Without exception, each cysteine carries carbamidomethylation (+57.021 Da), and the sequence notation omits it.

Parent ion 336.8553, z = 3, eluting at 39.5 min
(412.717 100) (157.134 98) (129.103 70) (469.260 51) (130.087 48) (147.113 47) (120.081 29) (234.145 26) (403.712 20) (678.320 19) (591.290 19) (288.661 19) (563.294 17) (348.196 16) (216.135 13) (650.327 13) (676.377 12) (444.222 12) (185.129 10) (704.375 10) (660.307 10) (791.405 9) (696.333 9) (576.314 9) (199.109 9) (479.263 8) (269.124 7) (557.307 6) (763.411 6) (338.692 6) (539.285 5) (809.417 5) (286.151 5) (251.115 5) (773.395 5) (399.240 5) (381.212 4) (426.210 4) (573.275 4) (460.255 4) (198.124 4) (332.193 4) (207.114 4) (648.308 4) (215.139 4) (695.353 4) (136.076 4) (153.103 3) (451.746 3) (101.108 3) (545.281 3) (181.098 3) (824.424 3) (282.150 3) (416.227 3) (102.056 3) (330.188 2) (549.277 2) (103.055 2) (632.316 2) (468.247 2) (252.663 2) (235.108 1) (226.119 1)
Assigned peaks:
y1 147.113
y2 234.145
y3 381.212
y4 468.247
y5 539.285
y6(2+) 348.196
y7 824.424
y7(2+) 412.717
y8(2+) 469.260
b2 185.129
y1-H2O 129.103
y1-NH3 130.087
y2-H2O 216.135
y7-H2O(2+) 403.712
y8-H2O(2+) 460.255
a2 157.134
SF-CO internal 207.114
SF internal 235.108
ER internal 286.151
ERAS internal 444.222
imm. K 101.108
imm. E 102.056
imm. F 120.081
Best candidate: ALERASFSK, confident
Molecular formula: C44H73N13O14 | Monoisotopic mass: 1007.5400 Da | Organism: Homo sapiens | Order taken from the database: none

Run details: The sample was obtained from Homo sapiens. Sample conditions: method: Q Exactive, LC-MS/MS. For digestion, trypsin was used. Frag. method: HCD.